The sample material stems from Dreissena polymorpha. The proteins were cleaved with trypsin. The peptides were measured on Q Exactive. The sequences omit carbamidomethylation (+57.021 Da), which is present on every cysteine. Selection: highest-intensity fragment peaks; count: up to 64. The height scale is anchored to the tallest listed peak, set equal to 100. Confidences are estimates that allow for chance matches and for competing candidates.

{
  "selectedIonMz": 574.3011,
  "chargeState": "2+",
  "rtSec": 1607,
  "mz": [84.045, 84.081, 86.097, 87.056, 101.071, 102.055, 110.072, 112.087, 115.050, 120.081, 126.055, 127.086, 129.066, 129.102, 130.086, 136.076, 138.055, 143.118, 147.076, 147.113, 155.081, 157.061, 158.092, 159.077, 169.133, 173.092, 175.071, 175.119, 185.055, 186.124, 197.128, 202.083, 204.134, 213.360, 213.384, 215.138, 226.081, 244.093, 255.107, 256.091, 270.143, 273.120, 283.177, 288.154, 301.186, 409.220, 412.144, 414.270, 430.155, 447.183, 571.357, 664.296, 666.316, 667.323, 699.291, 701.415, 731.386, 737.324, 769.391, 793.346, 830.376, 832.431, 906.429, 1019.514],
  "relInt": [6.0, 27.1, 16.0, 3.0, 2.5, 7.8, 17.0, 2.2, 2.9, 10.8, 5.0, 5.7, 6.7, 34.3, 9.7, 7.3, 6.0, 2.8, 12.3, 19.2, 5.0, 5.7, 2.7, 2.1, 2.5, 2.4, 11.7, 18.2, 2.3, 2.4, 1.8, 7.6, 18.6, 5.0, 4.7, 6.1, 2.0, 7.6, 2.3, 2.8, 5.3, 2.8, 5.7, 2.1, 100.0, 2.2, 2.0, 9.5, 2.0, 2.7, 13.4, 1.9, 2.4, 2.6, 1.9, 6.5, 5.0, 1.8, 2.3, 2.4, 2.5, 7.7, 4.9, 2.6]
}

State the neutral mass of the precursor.
Result 1146.588 Da; calc: (m/z − 1.00728) × 2.

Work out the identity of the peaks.
147.113 y1 +K
204.134 y2 +G
301.186 y3 +P
414.270 y4 +I
701.415 y7 +STV
175.071 b2 +SS
447.183 b5 +SNA
129.102 y1-H2O
130.086 y1-NH3
186.124 y2-H2O
283.177 y3-H2O
157.061 b2-H2O
244.093 b3-H2O
430.155 b5-NH3
147.076 a2
127.086 internal PG-CO
155.081 internal PG
159.077 internal AS
202.083 internal SN
255.107 internal SNA-H2O
270.143 internal STV-H2O
273.120 internal SNA
288.154 internal STV
84.081 immonium K-NH3
86.097 immonium L/I
87.056 immonium N

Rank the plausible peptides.
1. SSSNASTVIPGK - 0.99

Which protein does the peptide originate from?
Uncharacterized protein (DPMN_164669, A0A9D4IVU8), residues 258 to 269.

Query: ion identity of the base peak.
The ion y3 gives the peak at m/z 301.186; it corresponds to the last 3 residues (PGK), charge 1+.

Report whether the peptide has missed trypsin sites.
It has none.

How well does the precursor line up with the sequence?
The error is -0.4 ppm relative to the theoretical m/z of 574.3013.